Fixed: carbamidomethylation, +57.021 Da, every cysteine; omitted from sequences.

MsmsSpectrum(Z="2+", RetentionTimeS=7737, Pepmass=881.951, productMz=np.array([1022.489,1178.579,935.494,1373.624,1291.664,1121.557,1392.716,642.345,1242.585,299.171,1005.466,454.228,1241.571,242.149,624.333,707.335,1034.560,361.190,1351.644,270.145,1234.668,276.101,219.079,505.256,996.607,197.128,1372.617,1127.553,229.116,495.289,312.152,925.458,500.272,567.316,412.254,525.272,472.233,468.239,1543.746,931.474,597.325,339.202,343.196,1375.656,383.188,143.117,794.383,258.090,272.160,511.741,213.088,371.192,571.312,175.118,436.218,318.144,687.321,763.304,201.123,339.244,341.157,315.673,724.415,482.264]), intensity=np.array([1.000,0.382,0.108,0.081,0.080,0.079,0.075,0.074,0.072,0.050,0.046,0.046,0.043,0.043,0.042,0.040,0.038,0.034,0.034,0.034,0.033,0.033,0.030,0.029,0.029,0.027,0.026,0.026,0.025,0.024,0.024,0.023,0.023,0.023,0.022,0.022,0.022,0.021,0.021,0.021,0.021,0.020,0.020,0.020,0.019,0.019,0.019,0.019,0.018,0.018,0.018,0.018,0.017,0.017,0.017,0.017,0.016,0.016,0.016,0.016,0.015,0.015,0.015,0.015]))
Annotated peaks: no ion series assigned
Best hit: none found

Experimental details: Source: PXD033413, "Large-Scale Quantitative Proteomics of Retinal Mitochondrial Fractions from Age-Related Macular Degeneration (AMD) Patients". Sample organism: Homo sapiens. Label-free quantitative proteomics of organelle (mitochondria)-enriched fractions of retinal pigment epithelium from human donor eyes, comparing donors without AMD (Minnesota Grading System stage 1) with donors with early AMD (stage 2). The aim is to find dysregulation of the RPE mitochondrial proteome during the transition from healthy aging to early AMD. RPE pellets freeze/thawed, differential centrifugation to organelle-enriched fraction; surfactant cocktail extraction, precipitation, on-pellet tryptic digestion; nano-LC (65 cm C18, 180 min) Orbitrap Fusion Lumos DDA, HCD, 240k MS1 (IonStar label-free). The enzyme used for digestion was trypsin. Note that the instrument was Orbitrap Fusion Lumos.